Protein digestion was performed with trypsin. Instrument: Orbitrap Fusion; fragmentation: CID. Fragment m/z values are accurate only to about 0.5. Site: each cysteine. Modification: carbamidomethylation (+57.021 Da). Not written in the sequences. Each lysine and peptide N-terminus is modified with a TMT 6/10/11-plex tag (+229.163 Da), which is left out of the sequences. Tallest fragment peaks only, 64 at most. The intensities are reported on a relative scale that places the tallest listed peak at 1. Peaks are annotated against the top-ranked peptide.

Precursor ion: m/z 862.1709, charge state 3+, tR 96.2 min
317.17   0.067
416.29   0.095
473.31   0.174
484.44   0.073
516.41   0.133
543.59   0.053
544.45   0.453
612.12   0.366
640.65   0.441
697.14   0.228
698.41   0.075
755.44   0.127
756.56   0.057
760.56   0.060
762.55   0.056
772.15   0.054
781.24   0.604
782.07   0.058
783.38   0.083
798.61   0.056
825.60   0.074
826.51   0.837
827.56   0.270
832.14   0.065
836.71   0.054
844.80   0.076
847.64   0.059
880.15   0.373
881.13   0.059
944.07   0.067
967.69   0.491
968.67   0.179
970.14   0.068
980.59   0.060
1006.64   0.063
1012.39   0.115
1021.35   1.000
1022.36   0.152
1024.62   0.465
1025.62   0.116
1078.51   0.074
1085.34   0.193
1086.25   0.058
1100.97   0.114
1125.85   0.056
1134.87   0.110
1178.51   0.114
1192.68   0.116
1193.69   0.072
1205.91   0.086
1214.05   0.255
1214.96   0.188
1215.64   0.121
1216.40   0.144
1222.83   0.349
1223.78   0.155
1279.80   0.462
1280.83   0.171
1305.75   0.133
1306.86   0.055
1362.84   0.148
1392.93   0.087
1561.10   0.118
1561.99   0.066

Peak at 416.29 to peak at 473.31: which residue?
Observed difference: 57.02. Matching residue: glycine (G). Residue mass: 57.02.

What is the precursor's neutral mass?
First m/z − 1.00728, then × 3: 2583.491 Da.

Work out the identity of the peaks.
967.69 = y6, 484.44 = y6++, 1222.83 = y9, 612.12 = y9++, 1279.80 = y10, 640.65 = y10++, 1392.93 = y11, 697.14 = y11++, 1561.10 = y13, 781.24 = y13++, 880.15 = y15++, 944.07 = y17++, 1021.35 = y19++, 1085.34 = y21++, 1134.87 = y22++, 317.17 = b1, 416.29 = b2, 473.31 = b3, 544.45 = b4, 698.41 = b6, 755.44 = b7, 826.51 = b8, 1024.62 = b10, 1192.68 = b12, 1305.75 = b13, 1362.84 = b14, 1100.97 = b20++, 1205.91 = b22++, 772.15 = y13-H2O++, 1012.39 = y19-H2O++, 1006.64 = b10-H2O, 516.41 = a4, 798.61 = a8, 756.56 = b7 iso1, 827.56 = b8 iso1, 968.67 = y6 iso1, 1025.62 = b10 iso1, 1193.69 = b12 iso1, 1223.78 = y9 iso1, 1280.83 = y10 iso1, 1306.86 = b13 iso1, 1561.99 = y13 iso1

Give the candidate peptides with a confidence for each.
{"SVGAPGGAPTPALGPSAPQKPLR": "high"}

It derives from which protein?
NHS-like protein 3 (NHSL3, Q9P206), residues 832 to 854.

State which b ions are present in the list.
b1, b2, b3, b4, b6, b7, b8, b10, b12, b13, b14, b20 and b22.